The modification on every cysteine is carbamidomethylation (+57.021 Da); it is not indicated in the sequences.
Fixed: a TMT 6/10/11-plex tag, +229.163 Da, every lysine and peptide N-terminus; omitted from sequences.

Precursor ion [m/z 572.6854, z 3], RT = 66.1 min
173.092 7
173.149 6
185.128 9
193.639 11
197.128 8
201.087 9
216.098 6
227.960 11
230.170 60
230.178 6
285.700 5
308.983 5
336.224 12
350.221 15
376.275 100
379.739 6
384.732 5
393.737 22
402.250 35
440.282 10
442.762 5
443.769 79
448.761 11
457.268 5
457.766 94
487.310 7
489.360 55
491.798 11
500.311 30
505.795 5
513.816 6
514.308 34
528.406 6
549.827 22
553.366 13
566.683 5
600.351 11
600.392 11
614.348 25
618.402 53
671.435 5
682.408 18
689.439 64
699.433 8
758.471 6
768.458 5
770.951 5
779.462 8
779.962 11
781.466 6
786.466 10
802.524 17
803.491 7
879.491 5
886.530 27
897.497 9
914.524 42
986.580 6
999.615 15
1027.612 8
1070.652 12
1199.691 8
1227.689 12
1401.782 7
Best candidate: RALESQLAELK
Assignment confidence: high
PTMs: only the fixed ones | Calculated monoisotopic mass: 1715.0347 Da | Matched intensity: 73% | Bond coverage: 9 of 10 | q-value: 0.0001 | Protein's organism: Drosophila melanogaster | Measured neutral mass: 1715.034 Da | Stretches of unproven order: A2-L3
Assignments:
173.09,internal-AE-CO
185.13,internal-AL
193.64,b1^2
201.09,internal-AE
216.10,internal-SQ
230.17,intact tag
285.70,b3^2
350.22,b4^2
376.28,y1
384.73,b5-H2O^2
393.74,b5^2
440.28,b2-NH3
448.76,b6-H2O^2
457.77,b6^2
489.36,y2
505.80,b7-NH3^2
514.31,b7^2
549.83,b8^2
553.37,b3-NH3
566.68,p-H2O^3
600.39,y3-H2O
614.35,b9^2
618.40,y3
671.44,y4-H2O
682.41,b4-NH3
689.44,y4
699.43,b4
758.47,a5
768.46,b5-H2O
786.47,b5
802.52,y5
886.53,a6
897.50,b6-NH3
914.52,b6
999.62,a7
1027.61,b7
1199.69,a9
1227.69,b9

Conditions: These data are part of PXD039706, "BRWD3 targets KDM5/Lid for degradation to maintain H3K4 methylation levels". Organism(s): Drosophila melanogaster. Experimental condition: material: embryos; time: 18-24 h after egg laying; extract: anti-HA immunoprecipitation; mixed conditions: BRWD3-HA IP and Oregon-R control IP, 3 replicates each. For digestion, trypsin was used. Spectra were recorded on Orbitrap Fusion using HCD fragmentation.